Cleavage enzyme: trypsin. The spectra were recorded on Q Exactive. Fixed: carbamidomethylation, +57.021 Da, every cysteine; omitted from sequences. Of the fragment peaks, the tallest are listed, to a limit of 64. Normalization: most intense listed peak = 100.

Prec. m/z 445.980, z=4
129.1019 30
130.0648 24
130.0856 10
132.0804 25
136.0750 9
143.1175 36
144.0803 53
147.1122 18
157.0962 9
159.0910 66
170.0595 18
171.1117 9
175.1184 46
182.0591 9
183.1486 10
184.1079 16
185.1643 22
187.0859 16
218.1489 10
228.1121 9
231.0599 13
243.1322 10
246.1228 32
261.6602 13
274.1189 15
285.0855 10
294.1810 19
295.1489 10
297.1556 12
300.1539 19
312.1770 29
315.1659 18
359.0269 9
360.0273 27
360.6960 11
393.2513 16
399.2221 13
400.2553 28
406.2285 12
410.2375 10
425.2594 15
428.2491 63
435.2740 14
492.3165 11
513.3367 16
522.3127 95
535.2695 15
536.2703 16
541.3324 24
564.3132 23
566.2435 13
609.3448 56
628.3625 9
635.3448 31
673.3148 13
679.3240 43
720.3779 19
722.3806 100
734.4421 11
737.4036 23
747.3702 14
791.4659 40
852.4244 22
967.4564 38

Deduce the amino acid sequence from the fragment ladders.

The neutral mass is 1779.891 Da for the 4+ precursor at m/z 445.980.

Starting from water plus a proton (19.018), the y series reads from the C-terminus:
y1 175.1184: +156.1006 = R
y2 312.1770: +137.0586 = H
y3 425.2594: +113.0824 = L/I
y4 522.3127: +97.0533 = P
y5 609.3448: +87.0321 = S
y6 737.4036: +128.0588 = Q
y7 852.4244: +115.0208 = D
y8 967.4564: +115.0320 = D
Remainder from the last y ion to MH+: 813.44 = a gap that this step does not resolve

b ions in order from the N-terminus, measured from a proton (1.007):
b? 315.1659: +314.1586 = tentatively K + W, order unknown
b? 428.2491: +113.0832 = L/I
b? 541.3324: +113.0833 = L/I
b? 628.3625: +87.0301 = S

Joining the ladders at b 628.3625 and y 967.4564: 186.09 = W

What the steps support is [gap 314.1586]LLSWDDQSPLHR; they leave the rest open. I and L are not distinguished.

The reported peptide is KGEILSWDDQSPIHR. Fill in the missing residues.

KGE weighs 314.159, for the gap of 314.1586.
Calculated mass 1779.890 Da; observed 1779.891 Da.

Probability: 99%
Assigned peaks: 159.0910 = imm W | 175.1184 = y1 | 261.6602 = y4++ | 295.1489 = y2-NH3 | 297.1556 = b3-H2O | 300.1539 = internal-GEI | 312.1770 = y2 | 315.1659 = b3 | 360.6960 = y6-NH3++ | 400.2553 = a4 | 410.2375 = b4-H2O | 425.2594 = y3 | 428.2491 = b4 | 513.3367 = a5 | 522.3127 = y4 | 536.2703 = b14+++ | 541.3324 = b5 | 609.3448 = y5 | 628.3625 = b6 | 720.3779 = y6-NH3 | 737.4036 = y6 | 852.4244 = y7 | 967.4564 = y8